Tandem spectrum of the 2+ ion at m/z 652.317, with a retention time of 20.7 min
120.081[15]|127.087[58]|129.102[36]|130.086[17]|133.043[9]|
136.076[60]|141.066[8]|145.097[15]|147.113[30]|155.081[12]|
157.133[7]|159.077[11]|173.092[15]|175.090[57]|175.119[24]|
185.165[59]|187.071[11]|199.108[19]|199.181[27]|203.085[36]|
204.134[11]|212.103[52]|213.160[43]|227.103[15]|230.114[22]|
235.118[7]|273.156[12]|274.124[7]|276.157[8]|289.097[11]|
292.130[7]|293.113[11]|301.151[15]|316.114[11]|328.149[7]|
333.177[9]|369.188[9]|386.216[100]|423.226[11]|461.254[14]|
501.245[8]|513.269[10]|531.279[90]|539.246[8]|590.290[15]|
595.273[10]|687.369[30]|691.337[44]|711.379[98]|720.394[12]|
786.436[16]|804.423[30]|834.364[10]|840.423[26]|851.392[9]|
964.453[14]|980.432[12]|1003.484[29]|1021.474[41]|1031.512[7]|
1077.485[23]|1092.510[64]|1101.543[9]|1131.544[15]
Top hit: AMADEVGVPTEGK (0.90)
Formula: C54H90N14O21S | Backbone bonds with an ion: 8 of 12 | Precursor neutral mass: 1302.619 Da | Order taken from the database: A1-M2, D4-E5, G7-V8, P9-T10
Annotated peaks: 129.102 [y1-H2O]; 130.086 [y1-NH3]; 147.113 [y1]; 175.090 [a2]; 203.085 [b2]; 204.134 [y2]; 274.124 [b3]; 316.114 [internal ADE]; 328.149 [internal PTE]; 333.177 [y3]; 513.269 [y5-H2O]; 531.279 [y5]; 687.369 [y7]; 786.436 [y8]; 1101.543 [y11]

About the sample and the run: Proteolysis was carried out with trypsin. Acquisition details: instrument Q Exactive HF, fragmentation HCD.